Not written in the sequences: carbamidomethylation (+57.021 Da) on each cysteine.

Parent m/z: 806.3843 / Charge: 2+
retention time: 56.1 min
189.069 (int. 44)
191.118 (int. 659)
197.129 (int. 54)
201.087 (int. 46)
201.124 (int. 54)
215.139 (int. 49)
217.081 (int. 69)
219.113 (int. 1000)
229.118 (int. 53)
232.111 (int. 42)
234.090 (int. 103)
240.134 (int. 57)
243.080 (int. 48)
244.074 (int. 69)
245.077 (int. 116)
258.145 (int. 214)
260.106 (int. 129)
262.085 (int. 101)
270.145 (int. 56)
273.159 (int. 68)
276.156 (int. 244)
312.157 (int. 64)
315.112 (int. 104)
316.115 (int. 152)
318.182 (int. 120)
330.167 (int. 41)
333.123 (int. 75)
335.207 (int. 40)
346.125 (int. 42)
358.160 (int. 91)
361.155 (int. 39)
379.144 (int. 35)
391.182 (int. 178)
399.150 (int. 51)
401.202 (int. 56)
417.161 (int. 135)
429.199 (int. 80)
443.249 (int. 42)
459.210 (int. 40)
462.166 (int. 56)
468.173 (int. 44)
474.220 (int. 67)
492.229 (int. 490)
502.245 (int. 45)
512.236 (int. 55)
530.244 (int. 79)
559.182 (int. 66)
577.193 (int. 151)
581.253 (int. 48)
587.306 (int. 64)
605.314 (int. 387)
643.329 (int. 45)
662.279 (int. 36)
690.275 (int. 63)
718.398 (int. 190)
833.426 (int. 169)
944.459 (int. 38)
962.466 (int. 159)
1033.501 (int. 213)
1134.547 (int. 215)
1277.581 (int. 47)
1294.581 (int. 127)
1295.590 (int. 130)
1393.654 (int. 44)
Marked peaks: y2 +EK at 276.156, y3 +D at 391.182, y4 +T at 492.229, y5 +L at 605.314, y6 +I at 718.398, y7 +D at 833.426, y8 +E at 962.466, y9 +A at 1033.501, y10 +T at 1134.547, y11 +C at 1294.581, y12 +V at 1393.654, b2 +FA at 219.113, b3 +V at 318.182, y2-H2O at 258.145, y4-H2O at 474.220, y5-H2O at 587.306, y8-H2O at 944.459, a2 at 191.118, LT-H2O internal at 197.129, AE internal at 201.087, DI-CO internal at 201.124, LT internal at 215.139, TD internal at 217.081, DI internal at 229.118, VC-CO internal at 232.111, CT-CO internal at 234.090, CT-H2O internal at 244.074, ED internal at 245.077, VC internal at 260.106, CT internal at 262.085, LTD-H2O internal at 312.157, CTA-H2O internal at 315.112, AED internal at 316.115, LTD internal at 330.167, CTA internal at 333.123, TDE internal at 346.125, EDI internal at 358.160, VCT internal at 361.155, TAED internal at 417.161, AEDI internal at 429.199, DILT internal at 443.249, LTDE internal at 459.210, CTAE internal at 462.166, y11 M+1 at 1295.590
ID: FAVCTAEDILTDEK (confident, 99%)
Modified residues: only the fixed ones | Molecular formula: C69H110N16O26S | Theoretical neutral mass: 1610.7498 Da | Error: +2.6 ppm | Cleavages seen: 11 of 13 | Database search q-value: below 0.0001 | Order not fixed by the main ion series: F1-A2, E13-K14

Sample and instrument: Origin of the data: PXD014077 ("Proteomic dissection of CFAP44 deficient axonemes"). The sample under study is from Leishmania mexicana MHOM/GT/2001/U1103. Experimental condition: strain: MHOM/GT/2001/U1103 Cas9 T7; material: flagellar skeletons (axonemes) of promastigotes; genotype: parental (Cas9 T7); extract: detergent- and salt-insoluble flagellar skeleton fraction. Proteolysis was carried out with trypsin. Which instrument and fragmentation? Q Exactive and HCD.